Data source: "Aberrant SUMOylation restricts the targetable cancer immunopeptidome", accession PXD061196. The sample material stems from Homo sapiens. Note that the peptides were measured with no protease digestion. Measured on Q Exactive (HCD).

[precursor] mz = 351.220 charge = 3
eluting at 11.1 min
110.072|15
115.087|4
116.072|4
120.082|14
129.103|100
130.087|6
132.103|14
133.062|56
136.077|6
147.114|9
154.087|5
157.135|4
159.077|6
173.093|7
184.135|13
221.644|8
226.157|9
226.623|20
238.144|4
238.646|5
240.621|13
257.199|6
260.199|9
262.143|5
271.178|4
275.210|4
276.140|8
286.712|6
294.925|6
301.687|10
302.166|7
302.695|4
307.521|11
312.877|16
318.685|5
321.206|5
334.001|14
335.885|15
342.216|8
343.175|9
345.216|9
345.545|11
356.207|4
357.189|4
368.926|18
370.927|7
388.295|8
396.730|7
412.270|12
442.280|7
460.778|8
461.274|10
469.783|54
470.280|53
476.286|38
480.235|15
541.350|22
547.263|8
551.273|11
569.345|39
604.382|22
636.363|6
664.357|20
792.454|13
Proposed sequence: DARHAIKKI [near certain]
Mods: none
Theoretical neutral mass: 1050.6298 Da
Cleavages seen: 7 of 8
From protein: Mediator of RNA polymerase II transcription subunit 12 (MED12, Q93074)
Protein's organism: Homo sapiens
Stretches of unproven order: A2-R3
Ions assigned: 664.357 -> b6, 312.877 -> y8+++, 480.235 -> b4, 110.072 -> imm(H), 132.103 -> y1, 792.454 -> b7, 240.621 -> b4++, 551.273 -> b5, 345.545 -> parent-NH3+++, 343.175 -> b3, 345.216 -> parent-H2O+++, 260.199 -> y2, 460.778 -> b8++, 276.140 -> b5++, 388.295 -> y3, 396.730 -> b7++, 286.712 -> y5++, 159.077 -> a2, 636.363 -> a6